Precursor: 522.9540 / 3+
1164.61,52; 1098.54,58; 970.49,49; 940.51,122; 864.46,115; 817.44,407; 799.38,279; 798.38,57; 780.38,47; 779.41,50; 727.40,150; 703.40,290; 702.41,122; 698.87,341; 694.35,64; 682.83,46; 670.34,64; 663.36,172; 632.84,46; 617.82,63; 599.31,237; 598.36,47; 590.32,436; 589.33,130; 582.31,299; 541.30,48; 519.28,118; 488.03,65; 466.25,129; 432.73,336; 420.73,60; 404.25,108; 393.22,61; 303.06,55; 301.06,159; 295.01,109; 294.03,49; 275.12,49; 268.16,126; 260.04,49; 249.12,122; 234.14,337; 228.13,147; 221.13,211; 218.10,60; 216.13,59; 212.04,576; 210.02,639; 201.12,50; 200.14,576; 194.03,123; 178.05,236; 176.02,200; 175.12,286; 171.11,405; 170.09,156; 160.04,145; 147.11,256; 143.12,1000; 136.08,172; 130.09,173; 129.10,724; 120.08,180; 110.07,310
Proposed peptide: AVAKVEEHIADAVSK, 99%
Chemical formula: C68H115N19O23
Calculated mass: 1565.8413 Da
Share of listed intensity explained: 54%
Cleavages seen: 13 of 14
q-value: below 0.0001
Species: Pseudomonas aeruginosa
Measured neutral mass: 1565.840 Da
Residues the ladder does not order: A1-V2
Assignments:
1164.61,52 <?>; 1098.54,58 <y10>; 970.49,49 <?>; 940.51,122 <?>; 864.46,115 <b8>; 817.44,407 <?>; 799.38,279 <?>; 798.38,57 <?>; 780.38,47 <?>; 779.41,50 <?>; 727.40,150 <b7>; 703.40,290 <y7>; 702.41,122 <?>; 698.87,341 <y13 2+>; 694.35,64 <?>; 682.83,46 <?>; 670.34,64 <?>; 663.36,172 <y12 2+>; 632.84,46 <?>; 617.82,63 <b12 2+>; 599.31,237 <y11 2+>; 598.36,47 <b6>; 590.32,436 <y6>; 589.33,130 <?>; 582.31,299 <b11 2+>; 541.30,48 <?>; 519.28,118 <y5>; 488.03,65 <?>; 466.25,129 <?>; 432.73,336 <b8 2+>; 420.73,60 <y8 2+>; 404.25,108 <y4>; 393.22,61 <?>; 303.06,55 <?>; 301.06,159 <?>; 295.01,109 <?>; 294.03,49 <?>; 275.12,49 <?>; 268.16,126 <?>; 260.04,49 <?>; 249.12,122 <?>; 234.14,337 <y2>; 228.13,147 <?>; 221.13,211 <?>; 218.10,60 <?>; 216.13,59 <y2-H2O>; 212.04,576 <?>; 210.02,639 <?>; 201.12,50 <?>; 200.14,576 <internal-AK>; 194.03,123 <?>; 178.05,236 <?>; 176.02,200 <?>; 175.12,286 <?>; 171.11,405 <b2>; 170.09,156 <?>; 160.04,145 <?>; 147.11,256 <y1>; 143.12,1000 <a2>; 136.08,172 <?>; 130.09,173 <y1-NH3>; 129.10,724 <y1-H2O>; 120.08,180 <?>; 110.07,310 <imm(H)>

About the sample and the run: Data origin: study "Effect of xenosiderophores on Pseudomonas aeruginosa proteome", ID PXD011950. Origin (species): Pseudomonas aeruginosa PAO1. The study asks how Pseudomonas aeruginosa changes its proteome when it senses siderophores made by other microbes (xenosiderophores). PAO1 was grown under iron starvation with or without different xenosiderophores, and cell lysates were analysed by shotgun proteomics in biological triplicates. Recorded for this sample: strain: PAO1; material: cell lysate; medium: iron-starvation medium. Peptides were generated by digestion with trypsin. The experiment used Q Exactive as its mass spectrometer.